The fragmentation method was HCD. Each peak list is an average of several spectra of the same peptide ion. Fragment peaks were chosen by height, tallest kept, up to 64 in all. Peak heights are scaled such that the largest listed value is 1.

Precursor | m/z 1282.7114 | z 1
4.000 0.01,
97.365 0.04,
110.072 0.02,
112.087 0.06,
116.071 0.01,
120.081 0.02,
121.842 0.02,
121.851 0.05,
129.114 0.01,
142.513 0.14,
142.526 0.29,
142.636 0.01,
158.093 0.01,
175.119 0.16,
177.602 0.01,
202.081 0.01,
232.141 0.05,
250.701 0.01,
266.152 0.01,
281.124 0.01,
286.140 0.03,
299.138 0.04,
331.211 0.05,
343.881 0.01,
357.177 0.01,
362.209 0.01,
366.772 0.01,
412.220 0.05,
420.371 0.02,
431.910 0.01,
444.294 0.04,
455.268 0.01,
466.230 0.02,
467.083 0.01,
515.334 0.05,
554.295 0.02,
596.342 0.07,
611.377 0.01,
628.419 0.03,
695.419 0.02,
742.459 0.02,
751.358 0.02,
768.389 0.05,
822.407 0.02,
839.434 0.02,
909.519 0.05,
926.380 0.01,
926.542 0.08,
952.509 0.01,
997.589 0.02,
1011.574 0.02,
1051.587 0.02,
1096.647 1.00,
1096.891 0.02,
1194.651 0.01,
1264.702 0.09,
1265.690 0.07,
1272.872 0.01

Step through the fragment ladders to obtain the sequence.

Taking the precursor at m/z 1282.7114 with its charge of 1+, we get a neutral mass of 1281.704 Da.

y series, read from the C-terminus, starting from water plus a proton (19.018):
y1 175.119: +156.101 = R
y2 232.141: +57.022 = G
y3 331.211: +99.070 = V
y4 444.294: +113.083 = L/I
y5 515.334: +71.040 = A
y6 628.419: +113.085 = L/I
y7 742.459: +114.040 = N
y9 926.542: +184.083 = perhaps P + S (order unknown)
y10 997.589: +71.047 = A
y11 1096.647: +99.058 = V
Last y ion to MH+: 186.06 = perhaps W, or A + D, or E + G (order unknown)

b fragments, read from the N-terminus, starting with one proton (1.007):
b? 286.140: +285.133 = perhaps E + R, or V + W (order unknown)
b? 357.177: +71.037 = A
b? 768.389: +411.212 = residues not identified by this step
b? 839.434: +71.045 = A
b? 952.509: +113.075 = L/I
b? 1051.587: +99.078 = V
Between the last b ion and the whole peptide (MH+ - H2O): 213.11 = perhaps G + R, or N + V (order unknown)

Result: <gap 186.06>VA<gap 184.083>NLALVGR, incomplete where a mass is shown. Leu and Ile weigh the same, so both are written L.

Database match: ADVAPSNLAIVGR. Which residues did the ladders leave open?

The gap of 186.06 is AD, calculated 186.064.
The gap of 184.083 is PS, calculated 184.085.
Calculated mass 1281.704 Da; observed 1281.704 Da.

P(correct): 99%
Identified fragments: 1096.647 [y11] | 175.119 [y1] | 1264.702 [precursor-H2O] | 926.542 [y9] | 1265.690 [precursor-NH3] | 596.342 [int PSNLAI] | 112.087 [imm R-NH3] | 768.389 [b8] | 331.211 [y3] | 412.220 [int PSNL] | 232.141 [y2] | 909.519 [y9-NH3] | 515.334 [y5] | 444.294 [y4] | 299.138 [int PSN] | 628.419 [y6] | 286.140 [b3] | 822.407 [b9-NH3] | 1051.587 [b11] | 839.434 [b9] | 751.358 [b8-NH3] | 997.589 [y10] | 742.459 [y7] | 1194.651 [y12-NH3] | 357.177 [b4] | 129.114 [imm R] | 952.509 [b10] | 202.081 [int SN] | 281.124 [int PSN-H2O]